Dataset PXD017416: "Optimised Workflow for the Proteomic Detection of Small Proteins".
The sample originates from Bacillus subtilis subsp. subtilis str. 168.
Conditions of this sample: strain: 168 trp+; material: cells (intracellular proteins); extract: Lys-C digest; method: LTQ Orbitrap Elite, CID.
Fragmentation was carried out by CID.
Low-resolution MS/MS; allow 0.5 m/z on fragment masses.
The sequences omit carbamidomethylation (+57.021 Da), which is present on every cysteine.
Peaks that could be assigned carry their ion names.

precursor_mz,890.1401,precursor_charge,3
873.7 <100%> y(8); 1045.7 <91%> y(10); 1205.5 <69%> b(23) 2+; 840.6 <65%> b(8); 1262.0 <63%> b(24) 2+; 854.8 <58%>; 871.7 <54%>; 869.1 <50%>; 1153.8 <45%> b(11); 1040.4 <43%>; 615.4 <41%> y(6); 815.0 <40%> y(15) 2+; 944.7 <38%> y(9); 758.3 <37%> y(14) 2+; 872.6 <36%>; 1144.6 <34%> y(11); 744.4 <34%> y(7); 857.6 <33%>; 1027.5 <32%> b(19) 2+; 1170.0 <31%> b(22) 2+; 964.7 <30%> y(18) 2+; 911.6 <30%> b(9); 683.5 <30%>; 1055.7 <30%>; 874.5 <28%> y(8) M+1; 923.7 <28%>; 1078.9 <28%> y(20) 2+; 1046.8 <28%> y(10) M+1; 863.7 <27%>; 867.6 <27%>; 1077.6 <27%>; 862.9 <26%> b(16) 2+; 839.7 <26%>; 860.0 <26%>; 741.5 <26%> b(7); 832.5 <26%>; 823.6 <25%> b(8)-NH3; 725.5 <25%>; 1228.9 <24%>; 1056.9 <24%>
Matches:
* NVSLVDLVAELNQEVTAEEVNAALK (0.99)
Modifications: none; Molecular formula: C115H194N30O42; Monoisotopic mass: 2667.3967 Da; Precursor error: +0.7 ppm; Backbone bonds with an ion: 15 of 24; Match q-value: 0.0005; Species: Bacillus subtilis; Measured neutral mass: 2667.398 Da; Cleavage: one end was not made by the enzyme